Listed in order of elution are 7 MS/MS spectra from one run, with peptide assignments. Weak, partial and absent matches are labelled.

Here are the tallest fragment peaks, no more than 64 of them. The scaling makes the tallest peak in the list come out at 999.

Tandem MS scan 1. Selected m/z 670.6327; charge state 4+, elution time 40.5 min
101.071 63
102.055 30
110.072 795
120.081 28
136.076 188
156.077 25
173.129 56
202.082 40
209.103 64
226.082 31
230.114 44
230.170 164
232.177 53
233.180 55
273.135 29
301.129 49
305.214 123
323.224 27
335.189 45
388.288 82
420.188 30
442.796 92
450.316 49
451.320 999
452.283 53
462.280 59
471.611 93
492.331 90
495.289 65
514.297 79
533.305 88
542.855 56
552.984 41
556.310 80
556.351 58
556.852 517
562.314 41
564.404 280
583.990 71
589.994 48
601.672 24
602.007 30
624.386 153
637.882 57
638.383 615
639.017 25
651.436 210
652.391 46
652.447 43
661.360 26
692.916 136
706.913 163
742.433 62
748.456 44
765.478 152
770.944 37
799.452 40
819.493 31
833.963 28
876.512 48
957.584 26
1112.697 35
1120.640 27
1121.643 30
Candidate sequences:
#1 (tmtpro)-FK(tmtpro)VEYHAGGSTQNSIK(tmtpro) selected as M+1 (99%)
Monoisotopic mass: 2677.5009 Da
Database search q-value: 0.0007
Ions assigned:
- 451.320: y1+
- 110.072: imm. H
- 638.383: b5++
- 556.852: b4++
- 564.404: y2+
- 651.436: y3+
- 136.076: imm. Y
- 706.913: b6++
- 765.478: y4+
- 305.214: intact tag
- 471.611: b6+++
- 442.796: b2++
- 492.331: b3++
- 533.305: b9+++
- 514.297: b8+++
- 495.289: b7+++
- 209.103: internal-HA
- 101.071: imm. Q
- 742.433: b7++
- 452.283: b1+
- 301.129: internal-YH
- 876.512: y5-NH3+
- 230.114: internal-TQ
- 748.456: y4-NH3+
- 562.314: b10+++
- 202.082: internal-NS
- 799.452: b9++
- 770.944: b8++
- 1112.697: b4+
- 102.055: imm. E
- 273.135: internal-YH-CO
- 120.081: imm. F
- 833.963: b10-H2O++

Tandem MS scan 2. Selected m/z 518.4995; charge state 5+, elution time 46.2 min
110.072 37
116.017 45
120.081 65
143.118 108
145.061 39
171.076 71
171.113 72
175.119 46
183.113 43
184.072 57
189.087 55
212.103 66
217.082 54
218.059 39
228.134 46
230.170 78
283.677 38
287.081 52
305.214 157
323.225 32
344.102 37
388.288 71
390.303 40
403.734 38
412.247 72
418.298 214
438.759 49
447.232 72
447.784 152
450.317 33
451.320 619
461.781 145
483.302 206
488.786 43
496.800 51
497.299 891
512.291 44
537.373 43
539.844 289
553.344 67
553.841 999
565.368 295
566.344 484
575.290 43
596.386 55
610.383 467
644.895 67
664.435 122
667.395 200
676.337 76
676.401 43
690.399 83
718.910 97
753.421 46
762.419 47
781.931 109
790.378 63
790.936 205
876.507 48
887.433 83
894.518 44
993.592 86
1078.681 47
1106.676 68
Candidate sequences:
#1 (tmtpro)-HRPQVAIIC(cam)GSGLGGLTDK(tmtpro) selected as M+1 (99%)
Monoisotopic mass: 2586.4561 Da
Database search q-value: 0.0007
Ions assigned:
- 553.841: b7++
- 497.299: b6++
- 451.320: y1+
- 566.344: y2+
- 610.383: b8++
- 790.936: b12++
- 667.395: y3+
- 305.214: intact tag
- 461.781: b5++
- 781.931: b12-H2O++
- 143.118: internal-VA-CO
- 718.910: b10++
- 993.592: b6+
- 690.399: b9++
- 412.247: b4++
- 171.113: internal-VA
- 1106.676: b7+
- 189.087: internal-TD-CO
- 217.082: internal-TD
- 438.759: y6-H2O++
- 876.507: y6-H2O+
- 1078.681: a7+
- 762.419: b11++
- 228.134: internal-QV
- 753.421: b11-H2O++
- 894.518: y6+
- 488.786: b6-NH3++
- 145.061: internal-GS
- 218.059: internal-C(cam)G
- 283.677: y2++
- 403.734: b4-NH3++
- 110.072: imm. H

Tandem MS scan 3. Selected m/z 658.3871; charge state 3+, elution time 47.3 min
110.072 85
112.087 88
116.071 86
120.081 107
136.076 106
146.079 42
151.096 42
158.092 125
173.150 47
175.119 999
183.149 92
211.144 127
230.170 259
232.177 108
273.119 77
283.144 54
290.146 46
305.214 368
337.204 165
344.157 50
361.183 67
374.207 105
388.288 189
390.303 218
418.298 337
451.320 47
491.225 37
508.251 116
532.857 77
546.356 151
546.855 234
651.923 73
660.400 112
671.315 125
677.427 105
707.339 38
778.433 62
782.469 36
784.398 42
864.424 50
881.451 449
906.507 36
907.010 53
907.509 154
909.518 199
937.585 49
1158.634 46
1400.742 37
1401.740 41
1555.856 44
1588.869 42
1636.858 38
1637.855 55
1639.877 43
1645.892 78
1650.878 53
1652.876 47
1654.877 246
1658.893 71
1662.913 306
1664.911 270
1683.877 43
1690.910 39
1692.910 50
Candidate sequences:
#1 (tmtpro)-IQNK(tmtpro)PLYFADR (99%)
Monoisotopic mass: 1972.1391 Da
Precursor mass error: +0.2 ppm
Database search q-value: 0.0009
Ions assigned:
- 175.119: y1+
- 881.451: y7+
- 305.214: intact tag
- 418.298: b1+
- 546.855: b4++
- 390.303: a1+
- 546.356: b2+
- 211.144: internal-PL
- 158.092: y1-NH3+
- 671.315: y5+
- 508.251: y4+
- 660.400: b3+
- 120.081: imm. F
- 136.076: imm. Y
- 374.207: internal-PLY
- 183.149: internal-PL-CO
- 112.087: imm. R-NH3
- 273.119: y2-NH3+
- 651.923: b6++
- 361.183: y3+
- 778.433: y10++
- 864.424: y7-NH3+
- 344.157: y3-NH3+
- 290.146: y2+
- 1555.856: y10+
- 784.398: y6+
- 707.339: internal-PLYFAD
- 491.225: y4-NH3+

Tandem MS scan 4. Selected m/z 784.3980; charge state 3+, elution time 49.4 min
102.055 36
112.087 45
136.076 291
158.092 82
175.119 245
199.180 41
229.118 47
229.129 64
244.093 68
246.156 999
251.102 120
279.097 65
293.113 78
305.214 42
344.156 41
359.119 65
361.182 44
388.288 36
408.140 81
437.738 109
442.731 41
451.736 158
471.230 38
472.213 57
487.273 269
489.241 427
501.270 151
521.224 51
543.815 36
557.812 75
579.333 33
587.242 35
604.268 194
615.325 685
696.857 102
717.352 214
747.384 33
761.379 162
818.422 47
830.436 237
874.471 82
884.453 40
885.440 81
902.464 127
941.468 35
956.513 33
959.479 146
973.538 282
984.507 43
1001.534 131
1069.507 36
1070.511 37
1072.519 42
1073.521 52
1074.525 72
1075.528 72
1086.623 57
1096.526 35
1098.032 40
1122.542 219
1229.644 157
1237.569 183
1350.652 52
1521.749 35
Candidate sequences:
#1 (tmtpro)-RAEDGS(-h2o)VIDYELIDQDAR (45%)
#2 (tmtpro)-RAED(-h2o)GSVIDYELIDQDAR (35%)
#3 (tmtpro)-RAE(-h2o)DGSVIDYELIDQDAR (5%)
#4 anything else (15%)
Ions assigned, assuming the first:
- 246.156: y2+
- 615.325: b9++
- 489.241: y4+
- 136.076: imm. Y
- 973.538: a7+
- 175.119: y1+
- 830.436: y7+
- 1122.542: y9+
- 717.352: y6+
- 604.268: y5+
- 1237.569: y10+
- 761.379: b11++
- 451.736: b6++
- 1229.644: b9+
- 501.270: b7++
- 959.479: y8+
- 1001.534: b7+
- 902.464: b6+
- 251.102: internal-DY-CO
- 696.857: b10++
- 158.092: y1-NH3+
- 874.471: a6+
- 408.140: internal-DYE
- 885.440: b6-NH3+
- 293.113: internal-YE
- 557.812: b8++
- 244.093: internal-DQ
- 359.119: internal-DQD
- 279.097: internal-DY
- 229.129: y2-NH3+
- 472.213: y4-NH3+
- 1350.652: y11+
- 521.224: internal-IDYE
- 229.118: internal-ID
- 112.087: imm. R-NH3
- 361.182: y3+
- 984.507: b7-NH3+
- 305.214: intact tag
- 344.156: y3-NH3+
- 442.731: b6-H2O++
- 884.453: b6-H2O+
- 471.230: y4-H2O+
- 102.055: imm. E
- 1521.749: b11+
- 941.468: y8-H2O+
- 587.242: y5-NH3+

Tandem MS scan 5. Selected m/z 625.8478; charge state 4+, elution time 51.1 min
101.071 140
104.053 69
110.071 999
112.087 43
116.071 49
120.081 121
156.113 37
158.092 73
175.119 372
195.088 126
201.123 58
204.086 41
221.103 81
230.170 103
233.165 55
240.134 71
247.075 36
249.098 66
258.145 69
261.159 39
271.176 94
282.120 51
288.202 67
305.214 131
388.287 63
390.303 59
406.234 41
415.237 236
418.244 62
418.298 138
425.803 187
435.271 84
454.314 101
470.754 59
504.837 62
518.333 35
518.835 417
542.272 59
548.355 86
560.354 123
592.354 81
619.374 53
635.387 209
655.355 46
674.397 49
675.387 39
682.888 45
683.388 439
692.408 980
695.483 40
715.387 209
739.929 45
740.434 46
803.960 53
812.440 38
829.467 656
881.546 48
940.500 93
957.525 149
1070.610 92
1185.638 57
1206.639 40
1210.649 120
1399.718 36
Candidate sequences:
#1 (tmtpro)-LK(tmtpro)GEM(ox)MDLQHGSLFLR selected as M+1 (90%)
#2 (tmtpro)-LK(tmtpro)GEMM(ox)DLQHGSLFLR selected as M+1 (10%)
Monoisotopic mass: 2498.3635 Da
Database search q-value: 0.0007
Ions assigned, assuming the first:
- 110.071: imm. H
- 692.408: y6+
- 829.467: y7+
- 518.835: b4++
- 175.119: y1+
- 415.237: y7++
- 715.387: b7++
- 635.387: y5+
- 425.803: b2++
- 957.525: y8+
- 101.071: imm. Q
- 418.298: b1+
- 305.214: intact tag
- 195.088: internal-HG
- 120.081: imm. F
- 454.314: b3++
- 271.176: y2-NH3+
- 940.500: y8-NH3+
- 1070.610: y9+
- 548.355: y4+
- 435.271: y3+
- 592.354: b5++
- 158.092: y1-NH3+
- 240.134: internal-GSL-H2O
- 258.145: internal-GSL
- 104.053: imm. M
- 288.202: y2+
- 418.244: y3-NH3+
- 470.754: y8-NH3++
- 390.303: a1+
- 201.123: internal-SL
- 1185.638: y10+
- 233.165: internal-LF-CO
- 619.374: internal-K(tmtpro)GE
- 282.120: internal-HGS
- 674.397: y6-H2O+
- 112.087: imm. R-NH3
- 406.234: y7-H2O++
- 675.387: y6-NH3+
- 261.159: internal-LF
- 812.440: y7-NH3+
- 247.075: internal-MD
- 1399.718: y12-CH4SO+

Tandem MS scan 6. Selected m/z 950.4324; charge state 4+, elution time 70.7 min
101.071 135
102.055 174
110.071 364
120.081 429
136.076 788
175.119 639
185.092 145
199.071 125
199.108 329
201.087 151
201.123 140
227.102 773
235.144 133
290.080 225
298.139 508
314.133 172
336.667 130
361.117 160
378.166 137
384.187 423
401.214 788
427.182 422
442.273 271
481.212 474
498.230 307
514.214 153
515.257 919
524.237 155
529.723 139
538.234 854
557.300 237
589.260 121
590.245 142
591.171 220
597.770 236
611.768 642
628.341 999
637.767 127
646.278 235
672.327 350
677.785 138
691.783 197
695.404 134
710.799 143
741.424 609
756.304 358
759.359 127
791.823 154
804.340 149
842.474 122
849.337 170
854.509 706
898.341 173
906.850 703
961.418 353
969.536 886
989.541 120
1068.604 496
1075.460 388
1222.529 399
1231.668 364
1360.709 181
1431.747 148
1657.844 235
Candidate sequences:
#1 (tmtpro)-HDDSSDNFC(cam)EADDIQSPEAEYVDLLLNPER selected as M+1 (99%)
Monoisotopic mass: 3796.6971 Da
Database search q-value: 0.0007
Ions assigned:
- 628.341: y5+
- 515.257: y4+
- 969.536: y8+
- 538.234: b7++
- 136.076: imm. Y
- 401.214: y3+
- 227.102: internal-PE
- 854.509: y7+
- 906.850: b13++
- 611.768: b8++
- 175.119: y1+
- 741.424: y6+
- 298.139: internal-PEA
- 1068.604: y9+
- 481.212: b6++
- 120.081: imm. F
- 384.187: y3-NH3+
- 427.182: internal-PEAE
- 1222.529: b8+
- 1075.460: b7+
- 110.071: imm. H
- 1231.668: y10+
- 756.304: b10++
- 961.418: b6+
- 672.327: b3+
- 199.108: internal-PE-CO
- 498.230: y4-NH3+
- 442.273: b1+
- 557.300: b2+
- 1657.844: y14+
- 290.080: internal-C(cam)E
- 691.783: b9++
- 1360.709: y11+
- 102.055: imm. E
- 898.341: b13-NH3++
- 314.133: internal-SPE
- 849.337: b12++
- 361.117: internal-C(cam)EA
- 791.823: b11++
- 201.087: internal-EA
- 1431.747: y12+
- 185.092: internal-SP
- 590.245: internal-PEAEY
- 529.723: b7-NH3++
- 378.166: internal-YVD
- 101.071: imm. Q
- 336.667: b3++
- 759.359: b4+

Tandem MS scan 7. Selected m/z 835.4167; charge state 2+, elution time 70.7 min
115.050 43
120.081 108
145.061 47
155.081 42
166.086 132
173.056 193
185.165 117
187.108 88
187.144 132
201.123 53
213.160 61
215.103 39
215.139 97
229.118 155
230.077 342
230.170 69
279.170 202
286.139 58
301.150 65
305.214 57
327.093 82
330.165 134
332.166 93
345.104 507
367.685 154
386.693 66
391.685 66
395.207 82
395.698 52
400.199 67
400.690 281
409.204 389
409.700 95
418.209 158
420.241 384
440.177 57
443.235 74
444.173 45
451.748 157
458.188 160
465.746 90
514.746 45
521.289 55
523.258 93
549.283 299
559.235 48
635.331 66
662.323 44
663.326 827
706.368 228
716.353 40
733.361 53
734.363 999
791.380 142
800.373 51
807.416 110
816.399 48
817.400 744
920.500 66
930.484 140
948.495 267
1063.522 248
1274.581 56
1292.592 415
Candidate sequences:
#1 (tmtpro)-DENATLDGGDVLF (99%)
Monoisotopic mass: 1668.8167 Da
Precursor mass error: +1.3 ppm
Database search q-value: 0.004
Ions assigned:
- 734.363: b4+
- 663.326: b3+
- 817.400: b5-H2O+
- 345.104: internal-DGGD
- 1292.592: b10+
- 420.241: b1+
- 230.077: internal-DGG
- 549.283: b2+
- 948.495: b6+
- 1063.522: b7+
- 706.368: a4+
- 279.170: y2+
- 173.056: internal-DG
- 229.118: internal-LD
- 930.484: b6-H2O+
- 330.165: internal-TLD
- 166.086: y1+
- 187.144: internal-TL-CO
- 185.165: internal-VL-CO
- 120.081: imm. F
- 215.139: internal-TL
- 187.108: internal-DV-CO
- 635.331: a3+
- 920.500: a6+
- 213.160: internal-VL
- 286.139: internal-LDG
- 305.214: intact tag
- 1274.581: b10-H2O+
- 521.289: a2+
- 201.123: internal-LD-CO
- 145.061: internal-DG-CO
- 115.050: internal-GG
- 716.353: b4-H2O+
- 215.103: internal-DV

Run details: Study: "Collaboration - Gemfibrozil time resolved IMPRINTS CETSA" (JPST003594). Organism of origin: Homo sapiens. PC3 cells treated with gemfibrozil or DMSO, heat-challenged at several temperatures, soluble proteins digested, TMT16 labelled and pooled per temperature, fractionated offline, analysed on a Q Exactive. Conditions of this sample: strain: PC3; fraction: 18. Proteins were digested with trypsin. Mass spectrometer: Q Exactive. Fragmentation method: HCD.